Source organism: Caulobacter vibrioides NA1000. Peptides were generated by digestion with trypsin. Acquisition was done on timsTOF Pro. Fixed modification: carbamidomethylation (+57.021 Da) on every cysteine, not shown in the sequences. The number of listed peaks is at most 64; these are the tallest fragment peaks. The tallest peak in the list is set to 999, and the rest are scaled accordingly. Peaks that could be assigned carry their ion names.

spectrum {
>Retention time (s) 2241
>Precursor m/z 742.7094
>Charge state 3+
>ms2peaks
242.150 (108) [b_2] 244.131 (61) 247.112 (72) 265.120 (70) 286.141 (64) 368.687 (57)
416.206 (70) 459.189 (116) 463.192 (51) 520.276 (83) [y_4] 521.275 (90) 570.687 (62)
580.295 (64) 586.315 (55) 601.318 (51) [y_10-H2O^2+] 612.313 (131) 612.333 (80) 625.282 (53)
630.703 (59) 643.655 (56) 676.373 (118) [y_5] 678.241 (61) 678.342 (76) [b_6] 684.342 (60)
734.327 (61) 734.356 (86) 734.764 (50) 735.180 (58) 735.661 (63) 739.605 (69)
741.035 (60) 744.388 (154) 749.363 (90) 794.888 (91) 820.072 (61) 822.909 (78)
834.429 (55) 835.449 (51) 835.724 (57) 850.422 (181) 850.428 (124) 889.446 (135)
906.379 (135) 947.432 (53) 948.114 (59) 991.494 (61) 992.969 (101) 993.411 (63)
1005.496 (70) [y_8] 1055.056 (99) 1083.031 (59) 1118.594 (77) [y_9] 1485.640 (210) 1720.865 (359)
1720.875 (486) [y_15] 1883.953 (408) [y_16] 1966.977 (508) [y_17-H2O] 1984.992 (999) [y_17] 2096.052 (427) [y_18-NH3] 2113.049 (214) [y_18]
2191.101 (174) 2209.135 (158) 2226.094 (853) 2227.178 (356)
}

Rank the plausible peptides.
IQTYTADTITLDVDRPEFK
Estimated probability: 90%
Lower-ranked matches: none

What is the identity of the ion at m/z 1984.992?
The annotation at m/z 1984.992 is y_17, which stands for the last 17 residues (TYTADTITLDVDRPEFK), charge 1+.

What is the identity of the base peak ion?
At m/z 1984.992: y_17, corresponding to the last 17 residues (TYTADTITLDVDRPEFK), charge 1+.